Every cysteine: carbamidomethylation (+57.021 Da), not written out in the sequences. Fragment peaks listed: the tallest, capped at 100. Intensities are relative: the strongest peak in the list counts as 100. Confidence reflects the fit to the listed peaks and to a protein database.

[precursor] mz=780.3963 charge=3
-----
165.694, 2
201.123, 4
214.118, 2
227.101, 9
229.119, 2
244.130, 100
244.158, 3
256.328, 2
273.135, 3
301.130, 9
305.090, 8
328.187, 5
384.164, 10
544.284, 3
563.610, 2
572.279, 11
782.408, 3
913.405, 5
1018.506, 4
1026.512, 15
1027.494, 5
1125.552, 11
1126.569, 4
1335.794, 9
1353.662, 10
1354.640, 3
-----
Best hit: IGYTHPTAGQVLDLVNWTEPQ
Probability correct: 90%
Elemental formula: C106H159N27O33; Theoretical neutral mass: 2338.1594 Da; Mass error: +3.3 ppm; Matched intensity: 68%; Bonds covered: 5 of 20; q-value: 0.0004; From protein: AP-1 complex subunit gamma (SMACR_04465, A0A8S8ZWY4); Residues: 821-841; Species: Sordaria macrospora; Order not shown by the fragments: I1-H5, P6-Q10, L12-D13, L14-E19, P20-Q21
Ion assignments: 244.130: y2+, 572.279: b5+, 1026.512: b10+, 1125.552: b11+, 1353.662: b13+, 227.101: y2-NH3+, 544.284: a5+, 214.118: internal VN, 328.187: internal VLD

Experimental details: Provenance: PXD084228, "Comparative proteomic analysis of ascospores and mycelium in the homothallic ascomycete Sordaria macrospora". Organism(s): Sordaria macrospora. Sample conditions: genotype: wild type; medium: SWG medium. Enzyme: trypsin. Acquisition details: instrument Q Exactive HF, fragmentation HCD.